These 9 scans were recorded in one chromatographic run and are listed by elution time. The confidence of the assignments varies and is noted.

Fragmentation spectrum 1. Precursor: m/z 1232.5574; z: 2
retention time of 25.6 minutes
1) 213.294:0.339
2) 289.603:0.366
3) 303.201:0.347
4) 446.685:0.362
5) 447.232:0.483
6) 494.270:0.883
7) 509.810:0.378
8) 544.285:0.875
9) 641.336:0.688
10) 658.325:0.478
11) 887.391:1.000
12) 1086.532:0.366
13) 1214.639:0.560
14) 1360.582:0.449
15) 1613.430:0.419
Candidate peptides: {"KDLHFKDYSWAADGGDNPHYK": "90%"}
Mass error: -9.8 ppm
Bonds covered: 6 of 20
Protein match: Uncharacterized protein (Fjoh_0916, A5FLH5)
Location: 6-26
Measured neutral mass: 2463.100 Da
What each peak is: 447.232: y3; 544.285: y4; 658.325: y5; 887.391: y8; 494.270: b4; 641.336: b5

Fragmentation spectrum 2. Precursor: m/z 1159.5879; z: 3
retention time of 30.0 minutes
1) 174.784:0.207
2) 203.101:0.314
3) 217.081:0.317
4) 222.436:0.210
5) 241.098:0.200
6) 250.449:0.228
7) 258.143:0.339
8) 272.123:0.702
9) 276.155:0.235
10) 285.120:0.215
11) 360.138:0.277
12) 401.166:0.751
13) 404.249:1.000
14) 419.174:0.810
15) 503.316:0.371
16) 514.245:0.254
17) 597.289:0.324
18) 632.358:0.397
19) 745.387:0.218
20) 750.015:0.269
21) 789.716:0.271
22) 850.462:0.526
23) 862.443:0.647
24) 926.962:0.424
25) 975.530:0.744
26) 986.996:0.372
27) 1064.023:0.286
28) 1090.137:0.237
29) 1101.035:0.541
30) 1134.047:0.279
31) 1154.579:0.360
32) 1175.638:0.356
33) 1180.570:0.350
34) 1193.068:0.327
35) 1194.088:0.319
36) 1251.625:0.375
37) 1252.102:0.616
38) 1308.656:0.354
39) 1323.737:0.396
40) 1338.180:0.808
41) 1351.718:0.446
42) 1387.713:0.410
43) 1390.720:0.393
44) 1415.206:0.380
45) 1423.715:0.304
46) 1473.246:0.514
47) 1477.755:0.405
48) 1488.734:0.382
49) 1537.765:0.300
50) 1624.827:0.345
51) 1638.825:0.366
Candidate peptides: {"TTSEITAVGHRVVHGGSYFSNTTVITEEVKEK": "90%"}
Mass error: -4.7 ppm
Bonds covered: 15 of 31
Protein match: Acetate kinase (ackA, A5FE24)
Location: 80-111
Measured neutral mass: 3475.742 Da
What each peak is: 276.155: y2; 404.249: y3; 503.316: y4; 632.358: y5; 862.443: y7; 975.530: y8; 1175.638: y10; 1390.720: y12; 1477.755: y13; 1624.827: y14; 1473.246: y27++; 203.101: b2; 419.174: b4; 1351.718: b13; 926.962: b18++; 1101.035: b21++; 1251.625: b24++; 258.143: y2-H2O; 272.123: b3-H2O; 401.166: b4-H2O; 514.245: b5-H2O; 1193.068: b23-H2O++; 1323.737: a13; 217.081: int(SE); 360.138: int(TEE)

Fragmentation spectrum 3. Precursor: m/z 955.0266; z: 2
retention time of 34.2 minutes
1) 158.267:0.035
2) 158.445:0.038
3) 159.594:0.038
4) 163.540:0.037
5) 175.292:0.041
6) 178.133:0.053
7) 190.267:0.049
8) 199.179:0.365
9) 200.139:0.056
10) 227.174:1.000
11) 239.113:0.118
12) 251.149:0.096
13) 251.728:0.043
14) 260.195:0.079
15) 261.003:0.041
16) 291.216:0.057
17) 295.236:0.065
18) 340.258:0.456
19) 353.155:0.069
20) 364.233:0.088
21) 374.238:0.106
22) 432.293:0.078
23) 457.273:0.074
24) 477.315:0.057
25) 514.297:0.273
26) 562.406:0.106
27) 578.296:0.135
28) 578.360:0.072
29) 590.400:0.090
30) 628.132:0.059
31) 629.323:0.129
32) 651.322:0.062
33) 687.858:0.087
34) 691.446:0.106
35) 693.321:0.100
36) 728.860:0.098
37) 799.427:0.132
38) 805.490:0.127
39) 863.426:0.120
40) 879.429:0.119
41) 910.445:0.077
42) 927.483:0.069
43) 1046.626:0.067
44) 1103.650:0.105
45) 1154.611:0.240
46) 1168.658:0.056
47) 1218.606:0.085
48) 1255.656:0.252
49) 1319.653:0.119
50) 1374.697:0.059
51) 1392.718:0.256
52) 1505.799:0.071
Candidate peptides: {"ILLIHTGGLQGIDGM[Oxidation]NIK": "99%"}
Mass error: -6.1 ppm
Bonds covered: 12 of 17
Protein match: 1-aminocyclopropane-1-carboxylate deaminase-like protein (Fjoh_1912, A5FIM1)
Location: 272-289
Measured neutral mass: 1908.039 Da
What each peak is: 260.195: y2; 374.238: y3; 578.296: y5; 693.321: y6; 863.426: y8; 1218.606: y12; 1319.653: y13; 728.860: y14++; 227.174: b2; 340.258: b3; 590.400: b5; 691.446: b6; 805.490: b8; 1046.626: b10; 1103.650: b11; 457.273: y4-CH4SO; 514.297: y5-CH4SO; 629.323: y6-CH4SO; 799.427: y8-CH4SO; 927.483: y9-CH4SO; 1154.611: y12-CH4SO; 1255.656: y13-CH4SO; 651.322: y13-H2O++; 1392.718: y14-CH4SO; 1505.799: y15-CH4SO; 199.179: a2; 562.406: a5; 239.113: int(HT); 251.149: int(IH); 353.155: int(HTGG); 364.233: int(LIH); 477.315: int(LLIH)

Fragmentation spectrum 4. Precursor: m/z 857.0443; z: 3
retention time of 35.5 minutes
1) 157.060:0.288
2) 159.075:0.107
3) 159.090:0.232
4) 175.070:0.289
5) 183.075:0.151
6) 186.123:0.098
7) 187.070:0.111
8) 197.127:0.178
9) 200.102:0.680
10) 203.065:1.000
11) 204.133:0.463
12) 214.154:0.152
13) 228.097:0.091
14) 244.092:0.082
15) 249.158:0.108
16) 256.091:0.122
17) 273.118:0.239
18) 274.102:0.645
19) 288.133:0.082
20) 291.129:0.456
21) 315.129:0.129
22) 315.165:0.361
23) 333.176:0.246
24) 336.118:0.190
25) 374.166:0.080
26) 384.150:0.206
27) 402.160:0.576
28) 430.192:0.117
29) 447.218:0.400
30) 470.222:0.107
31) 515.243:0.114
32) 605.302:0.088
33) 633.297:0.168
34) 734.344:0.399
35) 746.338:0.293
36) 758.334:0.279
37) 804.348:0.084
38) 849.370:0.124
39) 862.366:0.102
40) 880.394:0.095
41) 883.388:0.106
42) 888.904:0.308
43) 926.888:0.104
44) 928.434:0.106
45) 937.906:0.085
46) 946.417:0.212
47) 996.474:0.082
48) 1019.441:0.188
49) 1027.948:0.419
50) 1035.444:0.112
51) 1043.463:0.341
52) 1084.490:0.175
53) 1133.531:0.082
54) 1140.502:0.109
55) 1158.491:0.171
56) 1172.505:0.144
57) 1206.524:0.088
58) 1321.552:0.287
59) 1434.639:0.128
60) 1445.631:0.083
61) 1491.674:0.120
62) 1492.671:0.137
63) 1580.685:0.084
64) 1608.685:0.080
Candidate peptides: {"SDAQIYDGLDYRHWDTWNEGK": "99%"}
Mass error: -7.6 ppm
Bonds covered: 15 of 20
Protein match: Peptidase S9, prolyl oligopeptidase active site domain protein (Fjoh_0636, A5FM97)
Location: 118-138
Measured neutral mass: 2568.111 Da
What each peak is: 204.133: y2; 333.176: y3; 447.218: y4; 633.297: y5; 734.344: y6; 849.370: y7; 1035.444: y8; 1172.505: y9; 1491.674: y11; 746.338: y11++; 888.904: y14++; 946.417: y15++; 1027.948: y16++; 1084.490: y17++; 203.065: b2; 274.102: b3; 402.160: b4; 515.243: b5; 186.123: y2-H2O; 315.165: y3-H2O; 430.192: y4-NH3; 880.394: y14-NH3++; 937.906: y15-NH3++; 1019.441: y16-NH3++; 256.091: b3-H2O; 384.150: b4-H2O; 175.070: a2; 374.166: a4; 159.075: int(DA-CO); 187.070: int(DA); 200.102: int(AQ); 244.092: int(NE); 288.133: int(TW); 315.129: int(DAQ); 336.118: int(YDG); 159.090: imm(W); 1492.671: y11 M+1

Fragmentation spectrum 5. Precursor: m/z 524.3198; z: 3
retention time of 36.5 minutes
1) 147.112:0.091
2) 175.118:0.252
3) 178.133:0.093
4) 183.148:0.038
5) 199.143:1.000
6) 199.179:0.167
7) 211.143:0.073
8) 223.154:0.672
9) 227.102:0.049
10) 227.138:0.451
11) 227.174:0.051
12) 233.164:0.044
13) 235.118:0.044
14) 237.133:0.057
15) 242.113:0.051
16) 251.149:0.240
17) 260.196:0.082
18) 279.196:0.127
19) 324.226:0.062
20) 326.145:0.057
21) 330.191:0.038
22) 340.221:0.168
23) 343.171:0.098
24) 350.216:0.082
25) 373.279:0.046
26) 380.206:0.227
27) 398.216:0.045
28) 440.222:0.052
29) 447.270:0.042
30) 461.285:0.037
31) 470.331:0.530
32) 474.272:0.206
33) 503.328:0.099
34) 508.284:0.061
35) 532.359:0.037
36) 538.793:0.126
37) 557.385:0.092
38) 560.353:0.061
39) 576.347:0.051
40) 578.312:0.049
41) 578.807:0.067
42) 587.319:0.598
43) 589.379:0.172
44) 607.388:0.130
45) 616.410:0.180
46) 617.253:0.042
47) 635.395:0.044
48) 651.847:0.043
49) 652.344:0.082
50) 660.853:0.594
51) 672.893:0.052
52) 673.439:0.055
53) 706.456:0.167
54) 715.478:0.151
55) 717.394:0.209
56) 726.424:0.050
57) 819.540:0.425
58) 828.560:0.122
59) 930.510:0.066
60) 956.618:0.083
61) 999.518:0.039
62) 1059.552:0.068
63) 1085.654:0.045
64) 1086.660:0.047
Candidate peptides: {"ILTSAEQLVLSLKR": "90%"}
Mass error: -5.0 ppm
Bonds covered: 8 of 13
Protein match: cysteine desulfurase (Fjoh_4203, A5FC50)
Location: 369-382
Measured neutral mass: 1569.938 Da
What each peak is: 175.118: y1; 503.328: y4; 616.410: y5; 715.478: y6; 828.560: y7; 956.618: y8; 1085.654: y9; 672.893: y12++; 227.174: b2; 199.179: a2; 1086.660: y9 M+1

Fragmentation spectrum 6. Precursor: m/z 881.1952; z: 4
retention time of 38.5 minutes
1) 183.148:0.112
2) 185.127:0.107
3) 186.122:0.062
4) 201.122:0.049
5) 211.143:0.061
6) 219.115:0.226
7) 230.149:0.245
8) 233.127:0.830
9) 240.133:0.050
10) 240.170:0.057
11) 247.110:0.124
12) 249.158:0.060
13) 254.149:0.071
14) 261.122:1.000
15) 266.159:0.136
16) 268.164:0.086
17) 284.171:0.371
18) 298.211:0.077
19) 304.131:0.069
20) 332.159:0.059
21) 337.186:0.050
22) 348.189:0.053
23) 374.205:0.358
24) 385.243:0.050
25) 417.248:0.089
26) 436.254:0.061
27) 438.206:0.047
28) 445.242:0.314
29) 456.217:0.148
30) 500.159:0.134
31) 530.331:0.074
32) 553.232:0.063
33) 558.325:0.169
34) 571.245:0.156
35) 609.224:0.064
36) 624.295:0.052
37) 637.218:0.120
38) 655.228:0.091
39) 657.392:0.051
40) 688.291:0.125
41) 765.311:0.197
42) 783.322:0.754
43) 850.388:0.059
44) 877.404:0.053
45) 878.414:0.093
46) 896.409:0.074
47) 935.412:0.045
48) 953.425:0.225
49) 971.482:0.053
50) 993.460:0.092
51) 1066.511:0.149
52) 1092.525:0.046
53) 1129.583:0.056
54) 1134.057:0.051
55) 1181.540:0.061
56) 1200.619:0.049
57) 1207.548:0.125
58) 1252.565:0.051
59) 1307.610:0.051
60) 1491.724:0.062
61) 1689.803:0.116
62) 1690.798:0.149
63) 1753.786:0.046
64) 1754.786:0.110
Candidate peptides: {"M[Oxidation]VGPIIDQLSDEYAGKVVVGKVDVDANQEFAAK": "60%"}
Measured neutral mass: 3520.752 Da
What each peak is: 436.254: y4; 993.460: y9; 1092.525: y10; 1207.548: y11; 1491.724: y14; 247.110: b2; 304.131: b3; 201.122: y2-NH3; 240.133: b3-CH4SO; 337.186: b4-CH4SO; 219.115: a2

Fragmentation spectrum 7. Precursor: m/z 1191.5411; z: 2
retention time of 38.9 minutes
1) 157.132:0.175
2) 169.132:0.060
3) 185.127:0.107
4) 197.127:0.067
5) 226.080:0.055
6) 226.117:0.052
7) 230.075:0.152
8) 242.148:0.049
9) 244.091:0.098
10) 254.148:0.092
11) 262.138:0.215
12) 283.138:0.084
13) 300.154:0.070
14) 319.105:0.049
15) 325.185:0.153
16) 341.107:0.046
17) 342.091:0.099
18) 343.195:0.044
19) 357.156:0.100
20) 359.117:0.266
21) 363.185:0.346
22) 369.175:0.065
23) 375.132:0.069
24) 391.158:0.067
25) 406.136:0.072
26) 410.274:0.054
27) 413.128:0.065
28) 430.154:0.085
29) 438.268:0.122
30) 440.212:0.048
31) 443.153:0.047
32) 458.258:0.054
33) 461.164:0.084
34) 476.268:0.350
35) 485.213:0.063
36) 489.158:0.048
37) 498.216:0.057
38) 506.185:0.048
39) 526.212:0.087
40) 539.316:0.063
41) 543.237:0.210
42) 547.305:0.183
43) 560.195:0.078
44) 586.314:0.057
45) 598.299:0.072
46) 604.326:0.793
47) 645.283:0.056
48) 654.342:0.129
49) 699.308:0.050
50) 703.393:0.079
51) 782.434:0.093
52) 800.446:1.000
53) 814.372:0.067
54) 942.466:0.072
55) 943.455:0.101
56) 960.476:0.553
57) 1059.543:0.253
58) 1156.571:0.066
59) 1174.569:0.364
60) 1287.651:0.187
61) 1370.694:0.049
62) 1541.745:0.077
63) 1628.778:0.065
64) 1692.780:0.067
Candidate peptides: {"AIDNEFSGNM[Oxidation]IDVC[Carbamidomethyl]PVGALTDK": "99%"}
Mass error: -8.5 ppm
Bonds covered: 15 of 21
Protein match: NADH dehydrogenase subunit G (nuoG, A5FKK1)
Location: 194-215
Measured neutral mass: 2381.068 Da
What each peak is: 262.138: y2; 363.185: y3; 476.268: y4; 547.305: y5; 604.326: y6; 703.393: y7; 800.446: y8; 960.476: y9; 1059.543: y10; 1174.569: y11; 1287.651: y12; 1692.780: y16; 185.127: b2; 300.154: b3; 543.237: b5; 458.258: y4-H2O; 586.314: y6-H2O; 782.434: y8-H2O; 942.466: y9-H2O; 943.455: y9-NH3; 1370.694: y13-CH4SO; 1541.745: y15-CH4SO; 1628.778: y16-CH4SO; 526.212: b5-NH3; 157.132: a2; 169.132: int(PV-CO); 197.127: int(PV); 226.080: int(NE-H2O); 230.075: int(DN); 242.148: int(GAL); 244.091: int(NE); 254.148: int(PVG); 319.105: int(GNM[Oxidation]); 325.185: int(PVGA); 341.107: int(DNE-H2O); 343.195: int(GALT); 357.156: int(VC[Carbamidomethyl]P); 359.117: int(DNE); 375.132: int(DVC[Carbamidomethyl]); 391.158: int(NEF); 406.136: int(SGNM[Oxidation]); 438.268: int(PVGAL); 506.185: int(DNEF); 539.316: int(PVGALT)

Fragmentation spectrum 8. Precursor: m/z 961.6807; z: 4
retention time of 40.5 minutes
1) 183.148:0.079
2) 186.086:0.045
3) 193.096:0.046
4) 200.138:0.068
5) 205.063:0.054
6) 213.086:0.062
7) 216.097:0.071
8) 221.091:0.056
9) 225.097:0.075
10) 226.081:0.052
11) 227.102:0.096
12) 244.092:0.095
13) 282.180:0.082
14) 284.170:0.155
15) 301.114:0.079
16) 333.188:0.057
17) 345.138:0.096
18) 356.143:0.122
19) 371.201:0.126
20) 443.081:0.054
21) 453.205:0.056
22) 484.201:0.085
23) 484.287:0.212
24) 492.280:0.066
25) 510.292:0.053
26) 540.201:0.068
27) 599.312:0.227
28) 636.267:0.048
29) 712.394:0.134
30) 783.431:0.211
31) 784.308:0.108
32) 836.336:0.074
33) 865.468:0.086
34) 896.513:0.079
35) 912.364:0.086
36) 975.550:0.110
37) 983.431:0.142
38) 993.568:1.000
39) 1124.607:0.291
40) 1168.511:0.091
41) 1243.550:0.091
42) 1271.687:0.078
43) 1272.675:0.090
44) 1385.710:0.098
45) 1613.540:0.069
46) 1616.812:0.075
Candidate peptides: {"AKPEEQGAGDQGMM[Oxidation]FGYATNETENFMPLALDLSHK": "50%", "AKPEEQGAGDQGM[Oxidation]MFGYATNETENFMPLALDLSHK": "40%"}
Localization is not certain.
Protein match: S-adenosylmethionine synthase (metK, A5FJU1)
Location: 109-143
Measured neutral mass: 3842.694 Da
What each peak is (first sequence): 284.170: y2; 371.201: y3; 484.287: y4; 599.312: y5; 712.394: y6; 783.431: y7; 896.513: y8; 993.568: y9; 1124.607: y10; 1271.687: y11; 1385.710: y12; 200.138: b2; 983.431: b10; 1168.511: b12; 975.550: y9-H2O; 186.086: int(QG); 193.096: int(GY-CO); 216.097: int(TN); 221.091: int(GY); 225.097: int(SH); 227.102: int(PE); 244.092: int(DQ); 282.180: int(PLA); 301.114: int(GDQ); 345.138: int(TNE); 356.143: int(PEE); 453.205: int(DLSH); 484.201: int(PEEQ); 510.292: int(PLALD)

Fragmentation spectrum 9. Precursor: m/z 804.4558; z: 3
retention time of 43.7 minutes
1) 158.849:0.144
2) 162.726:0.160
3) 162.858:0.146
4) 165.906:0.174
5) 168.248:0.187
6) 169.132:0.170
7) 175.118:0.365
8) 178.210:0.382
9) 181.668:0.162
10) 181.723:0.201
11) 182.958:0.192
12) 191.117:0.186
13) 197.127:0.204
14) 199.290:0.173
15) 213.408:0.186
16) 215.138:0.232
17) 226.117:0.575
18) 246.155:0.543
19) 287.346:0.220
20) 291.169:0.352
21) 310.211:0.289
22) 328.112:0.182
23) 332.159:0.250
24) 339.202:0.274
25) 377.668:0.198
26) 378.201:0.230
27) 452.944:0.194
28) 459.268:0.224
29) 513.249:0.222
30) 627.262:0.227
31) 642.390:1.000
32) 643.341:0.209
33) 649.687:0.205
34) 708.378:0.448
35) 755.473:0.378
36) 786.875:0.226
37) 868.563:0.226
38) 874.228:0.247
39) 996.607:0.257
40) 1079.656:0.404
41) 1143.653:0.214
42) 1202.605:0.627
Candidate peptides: {"LTIIGGSAGSLNALM[Oxidation]QILPELKR": "90%"}
Mass error: -6.7 ppm
Bonds covered: 7 of 22
Protein match: protein-glutamate methylesterase (Fjoh_3351, A5FEK1)
Location: 12-34
Measured neutral mass: 2410.346 Da
What each peak is: 175.118: y1; 755.473: y6; 868.563: y7; 996.607: y8; 1143.653: y9; 215.138: b2; 642.390: b7; 1079.656: y9-CH4SO; 197.127: b2-H2O; 310.211: b3-H2O

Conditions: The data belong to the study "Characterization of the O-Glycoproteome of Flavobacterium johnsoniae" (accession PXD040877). The sample analysed here came from Flavobacterium johnsoniae UW101. Experimental condition: strain: UW101; material: soluble fraction; extract: SDS-PAGE gel bands, trypsin digest. The proteins had been digested by trypsin. Instrument of acquisition: Orbitrap Fusion Lumos.